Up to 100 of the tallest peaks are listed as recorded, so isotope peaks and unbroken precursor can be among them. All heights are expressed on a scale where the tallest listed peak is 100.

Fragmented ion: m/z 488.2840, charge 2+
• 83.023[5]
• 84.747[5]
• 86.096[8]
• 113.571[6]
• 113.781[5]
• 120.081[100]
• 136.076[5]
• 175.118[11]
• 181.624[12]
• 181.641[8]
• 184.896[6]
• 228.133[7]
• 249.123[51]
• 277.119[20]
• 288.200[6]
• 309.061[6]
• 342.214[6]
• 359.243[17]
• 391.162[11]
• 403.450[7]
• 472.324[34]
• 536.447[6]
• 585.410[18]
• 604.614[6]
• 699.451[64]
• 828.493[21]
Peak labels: y1 175.12, y2 288.20, y3 359.24, y4 472.32, y5 585.41, y6 699.45, y7 828.49, b2 277.12, b3 391.16, y3-NH3 342.21, a2 249.12, NL internal 228.13, imm(L/I) 86.10, imm(F) 120.08
Candidates:
#1 FENLLALR (almost certain, 99%)
PTMs: none; Chemical formula: C45H74N12O12; Monoisotopic mass: 974.5549 Da; Precursor mass error: -1.5 ppm; Share of listed intensity explained: 83%; Cleavages seen: 7 of 7; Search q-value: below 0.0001; Precursor neutral mass: 974.553 Da; Residues whose order the peaks leave open: none

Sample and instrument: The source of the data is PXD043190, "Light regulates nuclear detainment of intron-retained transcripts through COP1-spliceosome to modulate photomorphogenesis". Sample organism: Arabidopsis thaliana. Conditions of this sample: genotype: DCS1 overexpression (YFP tag); treatment: immunoprecipitation bait DCS1 (YFP tag). Enzyme: trypsin. Mass spectrometer: Orbitrap Fusion. Fragmentation method: HCD.